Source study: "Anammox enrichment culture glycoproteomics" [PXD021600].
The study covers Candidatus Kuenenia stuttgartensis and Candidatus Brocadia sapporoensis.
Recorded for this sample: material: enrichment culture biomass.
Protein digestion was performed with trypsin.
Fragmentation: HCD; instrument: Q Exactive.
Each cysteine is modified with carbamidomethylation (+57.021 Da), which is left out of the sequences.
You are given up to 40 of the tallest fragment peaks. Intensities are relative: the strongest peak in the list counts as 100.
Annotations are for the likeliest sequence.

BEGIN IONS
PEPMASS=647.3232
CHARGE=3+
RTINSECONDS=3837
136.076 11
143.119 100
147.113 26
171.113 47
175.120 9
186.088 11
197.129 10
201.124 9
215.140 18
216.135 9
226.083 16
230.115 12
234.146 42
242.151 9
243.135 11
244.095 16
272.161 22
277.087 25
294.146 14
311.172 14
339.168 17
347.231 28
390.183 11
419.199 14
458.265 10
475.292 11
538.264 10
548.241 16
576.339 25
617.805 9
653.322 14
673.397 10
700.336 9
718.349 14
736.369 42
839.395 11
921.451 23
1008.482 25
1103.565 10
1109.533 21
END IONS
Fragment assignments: 147.113 (y1) | 234.146 (y2) | 347.231 (y3) | 475.292 (y4) | 576.339 (y5) | 736.369 (y6) | 921.451 (y8) | 1008.482 (y9) | 1109.533 (y10) | 171.113 (b2) | 272.161 (b3) | 718.349 (b7) | 216.135 (y2-H2O) | 458.265 (y4-NH3) | 311.172 (b4-H2O) | 700.336 (b7-H2O) | 143.119 (a2) | 186.088 (internal GQ) | 197.129 (internal LT-H2O) | 201.124 (internal VT) | 215.140 (internal LT) | 230.115 (internal TQ) | 242.151 (internal QL) | 243.135 (internal EL) | 277.087 (internal M[+15.9949]E) | 419.199 (internal TGLM[+15.9949])
ID: AVTGLM[+15.9949]ELTSGQCTQLSK
Confidence: 0.99
Not ruled out: none
Calculated monoisotopic mass: 1938.9391 Da; Precursor mass error: +4.5 ppm; Explained intensity: 77%; Cleavages seen: 12 of 17; Protein match: Small soluble cyt c (naxL, Q1Q7P4); Location: 44-61; Taxon: Kuenenia stuttgartiensis; Residues whose order the peaks leave open: A1-V2, G4-E7, G11-Q12